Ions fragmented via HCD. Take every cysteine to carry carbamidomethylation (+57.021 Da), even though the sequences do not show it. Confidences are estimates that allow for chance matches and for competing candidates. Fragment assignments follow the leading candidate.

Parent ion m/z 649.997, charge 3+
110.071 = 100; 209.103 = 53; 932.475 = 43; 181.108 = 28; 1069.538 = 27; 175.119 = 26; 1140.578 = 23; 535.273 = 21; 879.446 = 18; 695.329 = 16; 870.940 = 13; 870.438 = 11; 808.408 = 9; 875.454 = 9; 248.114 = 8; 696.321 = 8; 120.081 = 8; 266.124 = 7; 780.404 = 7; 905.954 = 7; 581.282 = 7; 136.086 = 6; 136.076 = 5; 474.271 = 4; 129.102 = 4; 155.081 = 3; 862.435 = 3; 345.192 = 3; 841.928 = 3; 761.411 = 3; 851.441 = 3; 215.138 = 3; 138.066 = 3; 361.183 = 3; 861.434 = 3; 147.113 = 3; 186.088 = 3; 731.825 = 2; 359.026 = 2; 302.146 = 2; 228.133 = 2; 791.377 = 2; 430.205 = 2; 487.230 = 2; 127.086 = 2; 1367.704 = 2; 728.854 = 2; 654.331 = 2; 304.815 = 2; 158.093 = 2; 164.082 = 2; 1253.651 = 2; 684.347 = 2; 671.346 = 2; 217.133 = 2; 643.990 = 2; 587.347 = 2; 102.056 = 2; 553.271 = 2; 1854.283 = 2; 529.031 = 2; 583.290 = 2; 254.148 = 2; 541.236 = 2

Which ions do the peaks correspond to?
175.119 -> y1 +R | 361.183 -> y3 +AD | 474.271 -> y4 +I | 587.347 -> y5 +I | 761.411 -> y7 +SS | 875.454 -> y8 +N | 932.475 -> y9 +G | 1069.538 -> y10 +H | 535.273 -> y10 2+ | 1140.578 -> y11 +A | 1253.651 -> y12 +I | 1367.704 -> y13 +N | 684.347 -> y13 2+ | 841.928 -> y16 2+ +PFA | 870.438 -> y17 2+ +G | 905.954 -> y18 2+ +A | 209.103 -> b2 +HA | 266.124 -> b3 +G | 581.282 -> b6 +PFA | 695.329 -> b7 +N | 808.408 -> b8 +I | 879.446 -> b9 +A | 158.093 -> y1-NH3 | 248.114 -> b3-H2O | 791.377 -> b8-NH3 | 861.434 -> b9-H2O | 862.435 -> b9-NH3 | 728.854 -> b15-H2O 2+ | 181.108 -> a2 | 643.990 -> parent-H2O 3+ | 127.086 -> internal GP-CO | 155.081 -> internal GP | 186.088 -> internal AN | 228.133 -> internal NI | 430.205 -> internal PFAN | 110.071 -> immonium H | 120.081 -> immonium F | 870.940 -> y17 2+ iso1

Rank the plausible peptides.
HAGPFANIAHGNSSIIADR (99%)